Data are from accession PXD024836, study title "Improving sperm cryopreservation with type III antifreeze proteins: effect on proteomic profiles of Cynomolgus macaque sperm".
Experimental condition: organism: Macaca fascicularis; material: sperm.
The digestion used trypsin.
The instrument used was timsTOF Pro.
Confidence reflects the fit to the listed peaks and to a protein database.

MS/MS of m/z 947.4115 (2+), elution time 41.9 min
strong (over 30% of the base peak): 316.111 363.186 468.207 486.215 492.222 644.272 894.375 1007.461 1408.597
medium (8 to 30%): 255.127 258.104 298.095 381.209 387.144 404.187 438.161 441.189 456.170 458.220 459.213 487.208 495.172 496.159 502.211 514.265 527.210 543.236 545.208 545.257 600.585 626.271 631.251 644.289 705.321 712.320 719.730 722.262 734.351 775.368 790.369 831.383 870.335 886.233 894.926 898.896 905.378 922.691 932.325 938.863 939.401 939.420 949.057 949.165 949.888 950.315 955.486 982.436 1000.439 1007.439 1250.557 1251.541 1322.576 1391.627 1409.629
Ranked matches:
  EGEAVSAGDALC[+57.0215]EIETDK	very strong, 99%
Modifications: carbamidomethylation on C12 | Elemental formula: C76H124N20O34S | Monoisotopic mass: 1892.8310 Da | Cleavages seen: 9 of 17 | Precursor neutral mass: 1892.808 Da | Order taken from the database: E1-E3, S6-A7, G8-A10, E13-I14, T16-K18
Labelled peaks:
363.186: y3 +TDK
492.222: y4 +E
734.351: y6 +EI
894.375: y7 +C[+57.0215]
1007.461: y8 +L
1250.557: y11 +GDA
1408.597: y13 +SA
316.111: b3 +EGE
387.144: b4 +A
486.215: b5 +V
644.289: b7 +SA
1000.439: b11
298.095: b3-H2O
468.207: b5-H2O
626.271: b7-H2O
982.436: b11-H2O
458.220: a5
258.104: internal-GEA